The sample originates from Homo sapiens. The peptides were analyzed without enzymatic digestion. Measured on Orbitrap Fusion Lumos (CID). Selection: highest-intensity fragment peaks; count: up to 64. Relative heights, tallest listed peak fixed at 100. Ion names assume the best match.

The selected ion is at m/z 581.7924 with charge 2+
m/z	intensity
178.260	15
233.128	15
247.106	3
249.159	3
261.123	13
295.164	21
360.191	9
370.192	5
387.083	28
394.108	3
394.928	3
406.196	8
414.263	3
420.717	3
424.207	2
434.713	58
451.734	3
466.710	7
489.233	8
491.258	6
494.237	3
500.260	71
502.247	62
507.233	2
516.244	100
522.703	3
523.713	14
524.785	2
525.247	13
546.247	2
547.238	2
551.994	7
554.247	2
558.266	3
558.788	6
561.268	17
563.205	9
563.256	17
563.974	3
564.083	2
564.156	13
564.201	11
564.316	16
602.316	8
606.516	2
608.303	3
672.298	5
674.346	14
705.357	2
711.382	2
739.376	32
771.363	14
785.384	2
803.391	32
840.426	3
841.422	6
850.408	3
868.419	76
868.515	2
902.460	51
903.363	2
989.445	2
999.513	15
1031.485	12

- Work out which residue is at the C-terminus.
  L/I = leucine or isoleucine.

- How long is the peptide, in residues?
  9 residues.

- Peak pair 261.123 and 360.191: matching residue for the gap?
  The residue matching the gap of 99.068 is valine (V), residue mass 99.068.

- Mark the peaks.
  233.13  a2
261.12  b2
295.16  y2
360.19  b3
370.19  b6++
406.20  y3-H2O
424.21  y3
434.71  b7++
451.73  y7++
489.23  b4
491.26  y8-H2O++
500.26  y8++
516.24  b8++
561.27  y4
602.32  b5
674.35  y5
705.36  int(PVEIHE)
711.38  a6
739.38  b6
785.38  y6-H2O
803.39  y6
840.43  a7
850.41  b7-H2O
868.42  b7
902.46  y7
999.51  y8
1031.49  b8

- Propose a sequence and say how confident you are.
  YPVEIHEYL
Match probability: 99%

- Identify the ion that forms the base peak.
  Peak m/z 516.244 -> b8++: the first 8 residues (YPVEIHEY), charge 2+.

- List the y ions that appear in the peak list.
  y2, y3, y4, y5, y6, y7 and y8.